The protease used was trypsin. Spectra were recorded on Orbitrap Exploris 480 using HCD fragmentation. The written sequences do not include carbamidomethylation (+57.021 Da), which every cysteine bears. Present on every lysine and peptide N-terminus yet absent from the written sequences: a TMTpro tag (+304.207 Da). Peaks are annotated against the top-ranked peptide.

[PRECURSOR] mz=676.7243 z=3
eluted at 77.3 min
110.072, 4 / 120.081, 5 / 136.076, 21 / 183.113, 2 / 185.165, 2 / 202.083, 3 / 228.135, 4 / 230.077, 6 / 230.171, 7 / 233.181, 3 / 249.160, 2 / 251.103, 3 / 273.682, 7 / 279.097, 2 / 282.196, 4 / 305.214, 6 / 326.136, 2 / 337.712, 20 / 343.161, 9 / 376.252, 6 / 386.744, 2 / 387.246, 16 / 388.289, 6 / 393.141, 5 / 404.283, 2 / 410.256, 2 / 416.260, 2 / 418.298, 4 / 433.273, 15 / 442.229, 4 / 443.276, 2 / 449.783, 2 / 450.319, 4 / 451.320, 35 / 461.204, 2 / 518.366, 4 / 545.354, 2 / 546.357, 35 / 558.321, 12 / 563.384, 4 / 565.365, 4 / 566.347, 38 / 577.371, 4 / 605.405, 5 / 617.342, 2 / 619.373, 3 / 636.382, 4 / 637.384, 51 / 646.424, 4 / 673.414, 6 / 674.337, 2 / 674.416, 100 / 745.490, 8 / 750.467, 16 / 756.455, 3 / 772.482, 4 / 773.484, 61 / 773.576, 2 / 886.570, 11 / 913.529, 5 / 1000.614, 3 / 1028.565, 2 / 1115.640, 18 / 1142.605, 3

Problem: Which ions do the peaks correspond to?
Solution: 451.32 y1, 566.35 y2, 637.38 y3, 750.47 y4, 913.53 y5, 1028.57 y6, 1142.61 y7, 376.25 b1, 433.27 b2, 546.36 b3, 674.42 b4, 773.48 b5, 886.57 b6, 1000.61 b7, 1115.64 b8, 619.37 y3-H2O, 756.46 b5-NH3, 518.37 a3, 646.42 a4, 745.49 a5, 202.08 int ND-CO, 228.14 int QV, 230.08 int ND, 251.10 int DY-CO, 279.10 int DY, 343.16 int LND, 393.14 int NDY, 442.23 int VLND, 136.08 imm. Y, 305.21 tag ion

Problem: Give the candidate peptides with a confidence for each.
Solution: AGLQVLNDYLADK
P(correct): 0.99

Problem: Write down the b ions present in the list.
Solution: b1, b2, b3, b4, b5, b6, b7 and b8.

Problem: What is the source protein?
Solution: Elongation factor 1-beta (EEF1B2, P24534), residues 10 to 22.

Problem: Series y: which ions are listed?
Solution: y1, y2, y3, y4, y5, y6 and y7.

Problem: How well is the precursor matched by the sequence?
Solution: m/z (calc) = 676.7256; error = -1.9 ppm.